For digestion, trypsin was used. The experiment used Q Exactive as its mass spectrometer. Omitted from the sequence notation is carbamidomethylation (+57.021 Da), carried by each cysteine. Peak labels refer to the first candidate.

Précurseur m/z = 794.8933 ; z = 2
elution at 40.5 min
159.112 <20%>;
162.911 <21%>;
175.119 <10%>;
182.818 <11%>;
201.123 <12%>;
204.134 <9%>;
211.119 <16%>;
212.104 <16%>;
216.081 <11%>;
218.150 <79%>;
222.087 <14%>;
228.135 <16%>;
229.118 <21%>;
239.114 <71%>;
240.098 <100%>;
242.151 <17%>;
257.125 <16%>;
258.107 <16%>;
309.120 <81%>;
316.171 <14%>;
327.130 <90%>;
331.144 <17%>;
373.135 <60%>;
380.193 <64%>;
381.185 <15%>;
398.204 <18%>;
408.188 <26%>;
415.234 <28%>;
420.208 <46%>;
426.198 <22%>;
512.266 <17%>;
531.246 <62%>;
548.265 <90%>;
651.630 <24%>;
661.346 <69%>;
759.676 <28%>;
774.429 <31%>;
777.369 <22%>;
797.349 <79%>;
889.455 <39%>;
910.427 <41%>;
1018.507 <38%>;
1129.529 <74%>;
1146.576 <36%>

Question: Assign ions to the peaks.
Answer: 218.150 (y2 +AK), 420.208 (y4 +SD), 548.265 (y5 +Q), 661.346 (y6 +I), 774.429 (y7 +L), 889.455 (y8 +D), 1018.507 (y9 +E), 1146.576 (y10 +Q), 257.125 (b2 +QQ), 201.123 (y2-17), 531.246 (y5-17), 1129.529 (y10-17), 239.114 (b2-18), 240.098 (b2-17), 327.130 (b3-17), 426.198 (b4-17), 797.349 (b7-18), 910.427 (b8-18), 228.135 (internal VQ), 229.118 (internal DL), 242.151 (internal IQ), 258.107 (internal QE), 373.135 (internal QED)

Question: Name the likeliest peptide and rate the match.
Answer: QQSVQEDLIQSDAK
Confidence: 99%
Could also be: none found

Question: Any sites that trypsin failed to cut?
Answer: Zero.